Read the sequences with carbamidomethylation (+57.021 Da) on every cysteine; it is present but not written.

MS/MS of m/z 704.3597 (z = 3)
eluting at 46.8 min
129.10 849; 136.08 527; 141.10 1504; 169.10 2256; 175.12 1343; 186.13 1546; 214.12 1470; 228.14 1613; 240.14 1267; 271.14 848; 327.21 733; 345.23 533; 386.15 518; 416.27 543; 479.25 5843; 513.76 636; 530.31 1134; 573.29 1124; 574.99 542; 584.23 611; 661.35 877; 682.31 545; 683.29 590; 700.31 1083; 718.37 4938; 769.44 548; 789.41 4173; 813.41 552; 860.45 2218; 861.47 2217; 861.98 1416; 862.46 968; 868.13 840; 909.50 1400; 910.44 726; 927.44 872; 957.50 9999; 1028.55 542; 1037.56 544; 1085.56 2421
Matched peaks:
y(1) +R	175.12
y(3) +AV	345.23
y(4) +A	416.27
y(5) +N	530.31
y(6) +M	661.35
y(7) +G	718.37
y(8) +A	789.41
y(9) +A	860.45
y(10) +P	957.50
y(10) 2+	479.25
y(11) +A	1028.55
y(12) +G	1085.56
b(6)	700.31
b(7) +I	813.41
b(8) +N	927.44
b(5)-NH3	584.23
b(6)-H2O	682.31
b(6)-NH3	683.29
AP-CO internal	141.10
AP internal	169.10
NV-CO internal	186.13
NV internal	214.12
IN internal	228.14
APA internal	240.14
NVG internal	271.14
VIN internal	327.21
Candidate: (+42.01)-NCNVAVINVGAPAAGMNAAVR, probability 99%
Intensity explained: 80%
Bond coverage: 14 of 20
From protein: ATP-dependent 6-phosphofructokinase, platelet type (PFKP, Q01813)
Species: Homo sapiens
Precursor neutral mass: 2110.057 Da

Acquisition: Organism of origin: Homo sapiens. The spectra were recorded with HCD fragmentation.